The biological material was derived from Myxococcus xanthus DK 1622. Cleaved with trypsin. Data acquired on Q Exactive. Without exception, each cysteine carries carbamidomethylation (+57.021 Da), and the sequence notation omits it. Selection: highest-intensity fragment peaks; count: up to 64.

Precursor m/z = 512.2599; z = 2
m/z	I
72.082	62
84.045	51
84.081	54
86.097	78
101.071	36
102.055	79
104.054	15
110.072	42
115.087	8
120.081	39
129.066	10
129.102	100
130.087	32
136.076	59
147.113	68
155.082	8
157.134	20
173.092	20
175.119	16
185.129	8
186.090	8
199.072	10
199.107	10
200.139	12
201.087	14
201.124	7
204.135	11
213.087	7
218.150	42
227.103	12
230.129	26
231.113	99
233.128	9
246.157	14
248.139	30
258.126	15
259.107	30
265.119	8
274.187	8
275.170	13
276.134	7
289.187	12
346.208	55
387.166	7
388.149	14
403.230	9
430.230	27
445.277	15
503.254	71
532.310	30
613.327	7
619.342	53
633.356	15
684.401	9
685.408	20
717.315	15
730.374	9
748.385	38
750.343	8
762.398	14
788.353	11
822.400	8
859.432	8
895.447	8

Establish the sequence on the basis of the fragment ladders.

Precursor (2+) at m/z 512.2599: neutral mass 1022.505 Da.

Starting from water plus a proton (19.018), the y series reads from the C-terminus:
y1 147.113: +128.095 = K
y2 218.150: +71.037 = A
y3 289.187: +71.037 = A
y4 346.208: +57.021 = G
y5 445.277: +99.069 = V
y6 532.310: +87.033 = S
y7 619.342: +87.032 = S
y8 748.385: +129.043 = E
y9 895.447: +147.062 = F
The whole peptide (MH+) lies 128.07 above the last y ion, matching Q

Sequence matched: QFESSVGAAK (theoretical mass 1022.503 Da).

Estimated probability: 0.99
Identified fragments: [(72.08, "Imm-V"), (84.05, "Imm-E-H2O"), (84.08, "Imm-K-NH3"), (101.07, "a1"), (102.06, "Imm-E"), (120.08, "Imm-F"), (129.07, "int. GA"), (129.10, "y1-H2O"), (130.09, "y1-NH3"), (147.11, "y1"), (200.14, "y2-H2O"), (201.12, "y2-NH3"), (218.15, "y2"), (248.14, "a2"), (258.13, "b2-H2O"), (259.11, "b2-NH3"), (276.13, "b2"), (289.19, "y3"), (346.21, "y4"), (387.17, "b3-H2O"), (388.15, "b3-NH3"), (445.28, "y5"), (503.25, "prec-H2O²⁺"), (532.31, "y6"), (619.34, "y7"), (717.32, "b7-H2O"), (730.37, "y8-H2O"), (748.39, "y8"), (788.35, "b8-H2O"), (895.45, "y9")]